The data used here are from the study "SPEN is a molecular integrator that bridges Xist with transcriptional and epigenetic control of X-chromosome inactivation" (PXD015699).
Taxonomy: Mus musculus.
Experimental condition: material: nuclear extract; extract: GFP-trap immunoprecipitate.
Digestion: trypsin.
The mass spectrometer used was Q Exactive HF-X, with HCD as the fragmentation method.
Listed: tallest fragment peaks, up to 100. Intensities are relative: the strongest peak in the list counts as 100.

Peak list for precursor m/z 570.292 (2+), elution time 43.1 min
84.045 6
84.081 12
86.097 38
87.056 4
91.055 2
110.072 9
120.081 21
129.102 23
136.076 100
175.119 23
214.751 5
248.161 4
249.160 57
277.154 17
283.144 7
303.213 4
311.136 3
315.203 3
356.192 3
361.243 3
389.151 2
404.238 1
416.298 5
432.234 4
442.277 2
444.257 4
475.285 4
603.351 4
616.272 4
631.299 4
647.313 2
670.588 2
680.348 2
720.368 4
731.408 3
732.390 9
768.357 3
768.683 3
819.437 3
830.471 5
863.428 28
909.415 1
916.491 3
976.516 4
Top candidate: YLMEQNITK
Match confidence: very strong, 99%
Other contenders: none
Modifications: none
Calculated mass: 1138.5692 Da
Bond coverage: 7 of 8
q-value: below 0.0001
Peaks accounted for: 84.045 is immonium E-H2O; 84.081 is immonium K-NH3; 86.097 is immonium L/I; 87.056 is immonium N; 129.102 is y1-H2O; 136.076 is immonium Y; 248.161 is y2; 249.160 is a2; 277.154 is b2; 356.192 is QNI internal; 361.243 is y3; 389.151 is MEQ internal; 475.285 is y4; 603.351 is y5; 732.390 is y6; 863.428 is y7; 976.516 is y8
Probably mixed in: HHVQEYPVEFPATR/3 at m/z 570.62, with 175.119 is y1; 444.257 is y4; 631.299 is b5; 720.368 is y6; 819.437 is y7; 916.491 is y8